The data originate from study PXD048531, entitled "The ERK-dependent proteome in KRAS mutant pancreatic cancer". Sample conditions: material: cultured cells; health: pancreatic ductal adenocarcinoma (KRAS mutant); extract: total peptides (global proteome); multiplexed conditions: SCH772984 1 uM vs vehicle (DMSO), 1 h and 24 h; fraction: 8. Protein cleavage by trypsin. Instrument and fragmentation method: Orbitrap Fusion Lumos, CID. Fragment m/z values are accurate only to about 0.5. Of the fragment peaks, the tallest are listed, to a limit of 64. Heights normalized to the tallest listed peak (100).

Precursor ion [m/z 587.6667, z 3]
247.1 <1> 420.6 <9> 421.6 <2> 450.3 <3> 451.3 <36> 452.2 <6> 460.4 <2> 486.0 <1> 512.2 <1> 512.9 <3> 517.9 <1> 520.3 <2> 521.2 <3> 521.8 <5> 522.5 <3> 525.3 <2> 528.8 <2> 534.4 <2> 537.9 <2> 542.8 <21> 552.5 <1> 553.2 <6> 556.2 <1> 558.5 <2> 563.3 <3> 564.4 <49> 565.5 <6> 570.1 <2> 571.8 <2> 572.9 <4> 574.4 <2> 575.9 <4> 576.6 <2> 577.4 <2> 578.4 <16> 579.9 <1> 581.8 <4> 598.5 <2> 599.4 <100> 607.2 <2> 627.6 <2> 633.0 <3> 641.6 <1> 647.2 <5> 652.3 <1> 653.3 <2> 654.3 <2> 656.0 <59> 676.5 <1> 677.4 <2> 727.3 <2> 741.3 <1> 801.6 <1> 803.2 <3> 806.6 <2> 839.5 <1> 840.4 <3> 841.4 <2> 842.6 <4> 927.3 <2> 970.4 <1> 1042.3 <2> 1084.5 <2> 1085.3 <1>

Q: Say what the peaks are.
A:
m/z 451.3: y1 +K(tmtpro)
m/z 564.4: y2 +L
m/z 677.4: y3 +L
m/z 727.3: b3 +(tmtpro)-YC(cam)V
m/z 842.6: b4 +D
m/z 542.8: b6++ +QN
m/z 599.4: b7++ +L
m/z 656.0: b8++ +L
m/z 558.5: y7-H2O++
m/z 581.8: prec-H2O+++
m/z 452.2: y1 isotope
m/z 565.5: y2 isotope

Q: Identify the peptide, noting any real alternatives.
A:
* (tmtpro)-YC(cam)VDQNLLK(tmtpro): 99%

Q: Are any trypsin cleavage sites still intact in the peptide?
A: No site was missed.

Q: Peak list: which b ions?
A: b3, b4, b6, b7 and b8.

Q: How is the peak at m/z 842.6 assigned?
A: The ion b4 accounts for m/z 842.6: the first 4 residues (YCVD), charge 1+.